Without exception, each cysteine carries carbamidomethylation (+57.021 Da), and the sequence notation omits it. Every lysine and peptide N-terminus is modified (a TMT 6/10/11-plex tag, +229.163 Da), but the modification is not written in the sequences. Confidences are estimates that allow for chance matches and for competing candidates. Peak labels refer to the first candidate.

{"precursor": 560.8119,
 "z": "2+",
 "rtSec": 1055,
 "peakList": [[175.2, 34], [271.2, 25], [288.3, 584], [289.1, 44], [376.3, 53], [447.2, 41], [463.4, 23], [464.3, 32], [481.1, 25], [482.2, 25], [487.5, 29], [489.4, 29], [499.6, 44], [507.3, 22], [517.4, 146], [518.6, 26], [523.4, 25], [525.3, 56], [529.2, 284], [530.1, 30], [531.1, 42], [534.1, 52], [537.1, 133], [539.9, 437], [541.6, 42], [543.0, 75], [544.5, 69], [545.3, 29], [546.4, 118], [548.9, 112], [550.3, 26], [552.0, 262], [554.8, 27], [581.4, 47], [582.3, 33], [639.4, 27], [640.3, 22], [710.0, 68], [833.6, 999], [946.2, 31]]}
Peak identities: 175.2 -> y1 +R; 288.3 -> y2 +I; 487.5 -> b3 +GSI; 544.5 -> b4 +G; 833.6 -> b7 +SSD; 271.2 -> y2-NH3; 552.0 -> p-H2O++
Best match: GSIGSSDIR, probability 0.85
Mods: only the fixed ones
Calculated mass: 1119.6087 Da
Explained intensity: 47%
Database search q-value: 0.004
Taxon: Homo sapiens
Precursor neutral mass: 1119.609 Da
Order not shown by the fragments: G1-I3, S5-D7

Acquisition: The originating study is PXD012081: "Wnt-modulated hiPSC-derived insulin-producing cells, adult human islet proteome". The sample was prepared from Homo sapiens. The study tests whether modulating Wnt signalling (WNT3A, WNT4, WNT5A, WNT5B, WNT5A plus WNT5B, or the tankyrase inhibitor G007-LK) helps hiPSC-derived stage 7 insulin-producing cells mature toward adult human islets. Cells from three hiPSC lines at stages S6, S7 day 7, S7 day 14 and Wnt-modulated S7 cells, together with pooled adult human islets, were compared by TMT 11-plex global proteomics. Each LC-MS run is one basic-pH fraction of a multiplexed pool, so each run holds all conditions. The sample: run type: fraction series; material: hiPSC-derived pancreatic endocrine cells and adult pancreatic islets (mixed in TMT pool); extract: basic pH reversed-phase peptide fraction. Protease used: trypsin. MS2 spectra: CID, acquired on Orbitrap Fusion. Fragment masses are of low resolution, good to about 0.5 m/z.